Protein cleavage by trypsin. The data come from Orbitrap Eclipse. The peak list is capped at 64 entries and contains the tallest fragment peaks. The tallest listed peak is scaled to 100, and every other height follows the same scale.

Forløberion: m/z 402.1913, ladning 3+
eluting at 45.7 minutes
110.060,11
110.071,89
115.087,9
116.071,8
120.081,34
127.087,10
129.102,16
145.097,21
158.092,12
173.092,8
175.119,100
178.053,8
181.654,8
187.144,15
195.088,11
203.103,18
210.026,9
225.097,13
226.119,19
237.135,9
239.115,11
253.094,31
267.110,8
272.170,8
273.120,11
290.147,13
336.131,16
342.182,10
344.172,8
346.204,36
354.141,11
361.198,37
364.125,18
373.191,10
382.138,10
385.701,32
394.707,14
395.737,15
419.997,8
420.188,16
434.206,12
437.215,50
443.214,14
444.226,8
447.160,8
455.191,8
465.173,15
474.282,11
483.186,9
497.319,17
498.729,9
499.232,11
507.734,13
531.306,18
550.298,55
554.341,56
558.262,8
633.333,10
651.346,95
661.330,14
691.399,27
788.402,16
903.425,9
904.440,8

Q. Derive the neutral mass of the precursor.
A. That works out to 1203.552 Da: (m/z − 1.00728) × 3.

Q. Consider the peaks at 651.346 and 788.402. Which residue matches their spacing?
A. The peaks are 137.056 apart, matching histidine (H) with residue mass 137.059.

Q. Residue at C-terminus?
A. It is arginine (R).

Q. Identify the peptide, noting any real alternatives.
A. ATEDHTIFDR
Confidence: confident, 99%
Next best: none close

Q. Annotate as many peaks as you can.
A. y1 175.119; y2 290.147; y3 437.215; y4 550.298; y5 651.346; y6 788.402; y6^2 394.707; y7 903.425; b2 173.092; y1-NH3 158.092; y2-NH3 273.120; y3-NH3 420.188; y5-H2O 633.333; y6-H2O^2 385.701; y7-H2O^2 443.214; y8-H2O^2 507.734; y9-H2O^2 558.262; a2 145.097; int DH-CO 225.097; int HT 239.115; int DH 253.094; int DHT-H2O 336.131; int DHT 354.141; int EDH-H2O 364.125; int EDH 382.138; int TEDH 483.186; Imm-H 110.071; Imm-F 120.081
Likely also present: APQFTGGGVVHGPKPR/4 at m/z 401.97, with y2 272.170; b4 444.226; y4 497.319; y5 554.341; y6 691.399